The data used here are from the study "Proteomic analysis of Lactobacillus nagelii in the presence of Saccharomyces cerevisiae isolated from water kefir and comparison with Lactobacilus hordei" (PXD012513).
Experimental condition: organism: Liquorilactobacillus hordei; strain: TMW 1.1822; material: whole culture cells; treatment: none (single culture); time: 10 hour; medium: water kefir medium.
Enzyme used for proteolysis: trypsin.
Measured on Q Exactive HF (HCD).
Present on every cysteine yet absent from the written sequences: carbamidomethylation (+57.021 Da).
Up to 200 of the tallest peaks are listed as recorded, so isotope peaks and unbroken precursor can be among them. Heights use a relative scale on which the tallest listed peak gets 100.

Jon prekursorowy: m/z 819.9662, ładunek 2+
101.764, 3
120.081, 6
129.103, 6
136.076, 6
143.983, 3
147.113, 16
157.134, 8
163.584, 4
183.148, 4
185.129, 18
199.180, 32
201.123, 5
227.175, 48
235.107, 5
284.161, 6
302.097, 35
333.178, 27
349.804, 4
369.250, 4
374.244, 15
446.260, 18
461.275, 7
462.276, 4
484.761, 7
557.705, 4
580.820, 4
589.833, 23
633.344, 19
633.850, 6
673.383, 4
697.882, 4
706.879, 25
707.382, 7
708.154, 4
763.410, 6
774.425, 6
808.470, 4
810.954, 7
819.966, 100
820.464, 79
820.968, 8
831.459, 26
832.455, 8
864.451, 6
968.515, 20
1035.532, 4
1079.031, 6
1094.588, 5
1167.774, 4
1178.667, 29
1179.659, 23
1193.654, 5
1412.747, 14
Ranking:
- LIFSPLHGTGAVLGEK, probability 0.99
Precursor error: +2.3 ppm
Bonds covered: 12 of 15
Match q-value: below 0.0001
Protein match: Phosphoglucomutase (BSQ49_03095, A0A3Q8C8Z5)
Measured neutral mass: 1637.918 Da
Matched peaks: 147.11 y1, 333.18 y3, 446.26 y4, 673.38 y7, 774.43 y8, 831.46 y9, 968.52 y10, 484.76 y10²⁺, 1178.67 y12, 589.83 y12²⁺, 633.34 y13²⁺, 1412.75 y14, 706.88 y14²⁺, 763.41 y15²⁺, 227.18 b2, 374.24 b3, 461.28 b4, 808.47 b7, 1094.59 b11, 1193.65 b12, 129.10 y1-H2O, 580.82 y12-H2O²⁺, 697.88 y14-H2O²⁺, 199.18 a2, 810.95 precursor-H2O²⁺, 819.97 precursor²⁺, 235.11 int(FS), 120.08 F immonium, 462.28 b4 iso1, 633.85 y13²⁺ iso1, 707.38 y14²⁺ iso1, 820.46 precursor²⁺ iso1, 820.97 precursor²⁺ iso2, 832.46 y9 iso1